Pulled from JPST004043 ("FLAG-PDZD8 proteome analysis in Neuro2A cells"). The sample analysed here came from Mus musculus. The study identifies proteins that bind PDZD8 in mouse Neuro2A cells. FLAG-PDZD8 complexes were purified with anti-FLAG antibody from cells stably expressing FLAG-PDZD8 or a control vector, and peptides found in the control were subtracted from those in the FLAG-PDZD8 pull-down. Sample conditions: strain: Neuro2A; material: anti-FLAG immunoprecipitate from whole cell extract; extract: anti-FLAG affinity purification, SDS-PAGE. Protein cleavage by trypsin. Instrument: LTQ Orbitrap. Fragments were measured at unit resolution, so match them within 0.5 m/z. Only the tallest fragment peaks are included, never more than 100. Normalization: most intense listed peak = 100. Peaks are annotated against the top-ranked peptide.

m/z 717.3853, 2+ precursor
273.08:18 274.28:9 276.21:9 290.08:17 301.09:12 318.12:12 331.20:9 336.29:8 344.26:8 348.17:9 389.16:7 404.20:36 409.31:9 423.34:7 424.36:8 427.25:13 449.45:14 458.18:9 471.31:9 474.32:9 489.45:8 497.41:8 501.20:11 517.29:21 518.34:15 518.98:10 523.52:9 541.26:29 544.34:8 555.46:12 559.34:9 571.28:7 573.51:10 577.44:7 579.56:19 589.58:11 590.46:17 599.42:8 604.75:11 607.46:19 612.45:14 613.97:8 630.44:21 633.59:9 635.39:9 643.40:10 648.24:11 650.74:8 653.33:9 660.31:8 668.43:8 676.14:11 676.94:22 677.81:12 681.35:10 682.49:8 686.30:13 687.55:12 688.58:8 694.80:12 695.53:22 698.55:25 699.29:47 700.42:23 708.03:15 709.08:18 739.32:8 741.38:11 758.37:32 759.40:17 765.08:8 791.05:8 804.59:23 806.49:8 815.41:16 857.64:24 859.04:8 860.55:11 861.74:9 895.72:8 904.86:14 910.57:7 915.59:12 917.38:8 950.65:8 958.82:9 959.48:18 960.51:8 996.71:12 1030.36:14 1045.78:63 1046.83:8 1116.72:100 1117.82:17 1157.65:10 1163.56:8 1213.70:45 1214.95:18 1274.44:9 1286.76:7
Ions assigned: y2+ 276.21, a2+ 290.08, b2+ 318.12, b3+ 389.16, y4+ 404.20, b4-H2O+ 458.18, y5+ 517.29, y10++ 523.52, b5-H2O+ 559.34, b5+ 577.44, y12++ 607.46, y6+ 630.44, y7+ 758.37, y7+ iso1 759.40, b7+ 804.59, y8+ 857.64, b8+ 917.38, y10+ 1045.78, y10+ iso1 1046.83, y11+ 1116.72, y11+ iso1 1117.82, y12+ 1213.70
Proposed sequence: [Carbamidomethyl]-YPASTVQILGAEK
Match confidence: 75%
Competing matches: n/a